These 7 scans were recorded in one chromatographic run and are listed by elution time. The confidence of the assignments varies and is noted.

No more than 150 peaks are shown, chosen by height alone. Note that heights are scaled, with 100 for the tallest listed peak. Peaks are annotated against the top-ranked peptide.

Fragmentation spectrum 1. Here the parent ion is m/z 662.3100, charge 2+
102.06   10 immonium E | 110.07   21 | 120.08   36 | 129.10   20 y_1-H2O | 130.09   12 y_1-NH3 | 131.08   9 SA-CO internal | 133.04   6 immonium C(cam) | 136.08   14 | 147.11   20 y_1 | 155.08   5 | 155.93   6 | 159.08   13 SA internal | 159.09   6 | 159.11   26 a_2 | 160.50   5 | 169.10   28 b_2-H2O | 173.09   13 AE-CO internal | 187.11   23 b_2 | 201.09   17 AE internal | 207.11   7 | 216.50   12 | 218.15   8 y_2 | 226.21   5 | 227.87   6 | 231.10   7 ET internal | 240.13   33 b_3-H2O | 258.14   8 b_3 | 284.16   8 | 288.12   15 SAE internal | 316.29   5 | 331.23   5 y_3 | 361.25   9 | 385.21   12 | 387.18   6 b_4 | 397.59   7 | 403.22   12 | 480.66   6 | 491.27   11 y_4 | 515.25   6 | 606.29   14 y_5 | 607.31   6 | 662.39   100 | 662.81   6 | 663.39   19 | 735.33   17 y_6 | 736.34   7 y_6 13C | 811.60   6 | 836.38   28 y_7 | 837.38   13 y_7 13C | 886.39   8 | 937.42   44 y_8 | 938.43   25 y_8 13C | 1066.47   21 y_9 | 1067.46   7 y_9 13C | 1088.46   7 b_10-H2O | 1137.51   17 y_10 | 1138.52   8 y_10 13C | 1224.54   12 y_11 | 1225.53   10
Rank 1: VSAETTEDC[+57.0215]IAK (99%)

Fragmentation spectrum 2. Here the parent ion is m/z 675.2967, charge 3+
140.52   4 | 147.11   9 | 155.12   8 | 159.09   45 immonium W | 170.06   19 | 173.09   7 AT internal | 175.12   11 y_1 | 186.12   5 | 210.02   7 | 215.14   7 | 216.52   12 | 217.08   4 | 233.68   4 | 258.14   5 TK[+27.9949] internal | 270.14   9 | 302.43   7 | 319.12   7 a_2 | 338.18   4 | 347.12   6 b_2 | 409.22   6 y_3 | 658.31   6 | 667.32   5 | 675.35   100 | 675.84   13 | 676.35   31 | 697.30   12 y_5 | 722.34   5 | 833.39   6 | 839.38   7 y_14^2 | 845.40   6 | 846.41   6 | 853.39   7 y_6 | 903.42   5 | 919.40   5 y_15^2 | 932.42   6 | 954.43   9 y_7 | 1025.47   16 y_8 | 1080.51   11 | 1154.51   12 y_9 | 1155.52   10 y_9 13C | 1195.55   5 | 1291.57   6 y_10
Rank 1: WC[+57.0215]AVSEHEATK[+27.9949]C[+57.0215]QSFR (85%) / something unlisted (15%)

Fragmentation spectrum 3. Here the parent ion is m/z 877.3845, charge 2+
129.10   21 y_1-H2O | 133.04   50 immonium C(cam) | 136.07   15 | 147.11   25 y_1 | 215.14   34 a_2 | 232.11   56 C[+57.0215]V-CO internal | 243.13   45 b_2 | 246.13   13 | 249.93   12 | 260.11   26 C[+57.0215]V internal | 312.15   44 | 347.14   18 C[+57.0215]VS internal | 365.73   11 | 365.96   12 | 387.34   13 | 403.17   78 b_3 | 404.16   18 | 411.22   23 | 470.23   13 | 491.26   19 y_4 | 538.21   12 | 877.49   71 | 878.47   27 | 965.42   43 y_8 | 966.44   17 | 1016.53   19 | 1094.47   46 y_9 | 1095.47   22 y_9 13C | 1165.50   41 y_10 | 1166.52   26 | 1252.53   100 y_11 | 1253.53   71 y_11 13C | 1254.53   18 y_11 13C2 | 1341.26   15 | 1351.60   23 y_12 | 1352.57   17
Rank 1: IEC[+57.0215]VSAET[+27.9949]TEDC[+57.0215]IAK (45%) / IEC[+57.0215]VSAETT[+27.9949]EDC[+57.0215]IAK (45%)

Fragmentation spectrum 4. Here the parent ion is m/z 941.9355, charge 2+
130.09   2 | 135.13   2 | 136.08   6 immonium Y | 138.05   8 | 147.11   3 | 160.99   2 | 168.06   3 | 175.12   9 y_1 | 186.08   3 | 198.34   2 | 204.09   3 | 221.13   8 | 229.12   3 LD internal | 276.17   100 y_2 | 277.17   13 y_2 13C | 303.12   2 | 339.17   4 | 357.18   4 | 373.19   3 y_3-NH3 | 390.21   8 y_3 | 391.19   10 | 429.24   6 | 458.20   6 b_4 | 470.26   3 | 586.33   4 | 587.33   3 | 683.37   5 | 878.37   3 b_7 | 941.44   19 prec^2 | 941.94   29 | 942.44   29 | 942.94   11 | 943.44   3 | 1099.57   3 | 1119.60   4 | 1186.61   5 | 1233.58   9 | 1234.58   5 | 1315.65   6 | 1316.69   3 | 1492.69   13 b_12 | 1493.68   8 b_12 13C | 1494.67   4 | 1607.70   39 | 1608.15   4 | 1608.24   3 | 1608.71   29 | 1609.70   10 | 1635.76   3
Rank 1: ADRDQYELLC[+57.0215]LDNTR picked at isotope +1 (30%) / something unlisted (70%)

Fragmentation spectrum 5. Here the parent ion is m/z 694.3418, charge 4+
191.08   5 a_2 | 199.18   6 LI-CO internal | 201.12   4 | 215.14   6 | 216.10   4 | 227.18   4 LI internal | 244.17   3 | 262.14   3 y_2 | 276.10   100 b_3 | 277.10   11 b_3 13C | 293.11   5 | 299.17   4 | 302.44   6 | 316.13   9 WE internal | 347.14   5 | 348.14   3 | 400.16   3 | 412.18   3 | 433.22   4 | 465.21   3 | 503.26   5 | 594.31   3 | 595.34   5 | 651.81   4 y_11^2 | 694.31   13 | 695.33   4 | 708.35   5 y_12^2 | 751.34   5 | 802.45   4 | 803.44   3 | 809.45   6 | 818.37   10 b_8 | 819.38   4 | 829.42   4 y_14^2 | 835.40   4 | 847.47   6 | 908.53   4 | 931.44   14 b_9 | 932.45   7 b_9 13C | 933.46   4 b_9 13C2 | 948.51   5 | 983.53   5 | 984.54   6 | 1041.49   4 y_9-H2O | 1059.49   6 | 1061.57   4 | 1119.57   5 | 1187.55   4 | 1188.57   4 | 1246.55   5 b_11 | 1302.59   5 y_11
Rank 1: SMGGKEDLIWELLN[+0.9840]QAQEHFGKDK (35%) / SMGGKEDLIWELLNQ[+0.9840]AQEHFGKDK (30%) / SMGGKEDLIWELLNQAQ[+0.9840]EHFGKDK (20%) / something unlisted (15%)

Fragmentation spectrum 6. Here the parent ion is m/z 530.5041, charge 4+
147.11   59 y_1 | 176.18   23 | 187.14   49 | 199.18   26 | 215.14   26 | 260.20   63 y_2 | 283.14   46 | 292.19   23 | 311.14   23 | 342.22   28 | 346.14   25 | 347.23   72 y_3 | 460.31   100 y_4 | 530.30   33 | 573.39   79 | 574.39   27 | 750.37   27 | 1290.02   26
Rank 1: TFSSMTC[+57.0215]ASGANVSEQLSLK picked at isotope +1 (60%) / something unlisted (40%)

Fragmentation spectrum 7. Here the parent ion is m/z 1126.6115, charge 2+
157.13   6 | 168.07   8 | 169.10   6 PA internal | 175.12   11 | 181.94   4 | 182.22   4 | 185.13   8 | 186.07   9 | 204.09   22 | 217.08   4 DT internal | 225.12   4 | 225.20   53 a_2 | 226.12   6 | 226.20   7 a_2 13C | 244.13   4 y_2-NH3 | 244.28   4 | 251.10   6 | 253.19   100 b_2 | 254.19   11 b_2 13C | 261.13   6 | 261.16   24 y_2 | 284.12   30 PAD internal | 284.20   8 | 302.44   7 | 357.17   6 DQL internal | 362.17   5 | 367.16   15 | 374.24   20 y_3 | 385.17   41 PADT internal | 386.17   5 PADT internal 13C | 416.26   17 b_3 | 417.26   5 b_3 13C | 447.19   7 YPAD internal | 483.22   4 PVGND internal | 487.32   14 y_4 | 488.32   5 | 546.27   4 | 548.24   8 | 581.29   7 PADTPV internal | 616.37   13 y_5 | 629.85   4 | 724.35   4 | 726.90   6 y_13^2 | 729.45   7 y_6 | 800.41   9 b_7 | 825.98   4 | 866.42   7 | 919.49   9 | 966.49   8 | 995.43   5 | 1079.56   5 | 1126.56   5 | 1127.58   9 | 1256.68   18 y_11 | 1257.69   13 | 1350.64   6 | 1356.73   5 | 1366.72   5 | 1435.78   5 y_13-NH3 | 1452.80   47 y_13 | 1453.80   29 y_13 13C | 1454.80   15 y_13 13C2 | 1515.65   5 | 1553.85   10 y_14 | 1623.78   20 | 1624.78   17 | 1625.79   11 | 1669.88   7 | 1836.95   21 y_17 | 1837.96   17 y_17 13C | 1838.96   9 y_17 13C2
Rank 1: [+26.0157]-LLYPADTPVGNDQLLEILNK (85%) / something unlisted (15%)

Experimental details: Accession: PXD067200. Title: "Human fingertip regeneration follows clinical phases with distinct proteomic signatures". The sample under study is from Homo sapiens. The sample: material: wound fluid; clinical group: fingertip amputation wound; treatment: silicone finger cap. Digestion: trypsin. The peptides were measured on Q Exactive HF.